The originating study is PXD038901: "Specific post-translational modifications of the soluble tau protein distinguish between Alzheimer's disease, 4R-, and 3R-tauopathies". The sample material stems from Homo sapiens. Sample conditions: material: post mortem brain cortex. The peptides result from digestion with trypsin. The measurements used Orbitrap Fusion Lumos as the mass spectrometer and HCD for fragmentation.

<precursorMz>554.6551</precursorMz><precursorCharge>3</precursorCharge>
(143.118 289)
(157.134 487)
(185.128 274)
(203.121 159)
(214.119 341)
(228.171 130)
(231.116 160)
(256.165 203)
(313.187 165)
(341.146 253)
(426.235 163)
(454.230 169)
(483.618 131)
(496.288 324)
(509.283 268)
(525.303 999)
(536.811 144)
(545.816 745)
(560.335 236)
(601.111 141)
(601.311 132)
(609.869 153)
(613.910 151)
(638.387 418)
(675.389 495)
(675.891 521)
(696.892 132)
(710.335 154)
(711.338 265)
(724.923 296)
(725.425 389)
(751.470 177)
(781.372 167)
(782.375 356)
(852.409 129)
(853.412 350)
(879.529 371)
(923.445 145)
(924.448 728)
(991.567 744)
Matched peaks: y4 509.28, y9 991.57, y9^2 496.29, y10^2 +K 560.34, y11^2 +V 609.87, y12^2 +M 675.39, y13^2 +V 724.92, y13^3 483.62, b2 +[Carbamyl]-GL 214.12, b3 +V 313.19, y12^2+i 675.89, y13^2+i 725.43
Candidate: [Carbamyl]-GLVMVKPGSIKPHQK
Assignment confidence: 0.30
Neutral mass: 1660.943 Da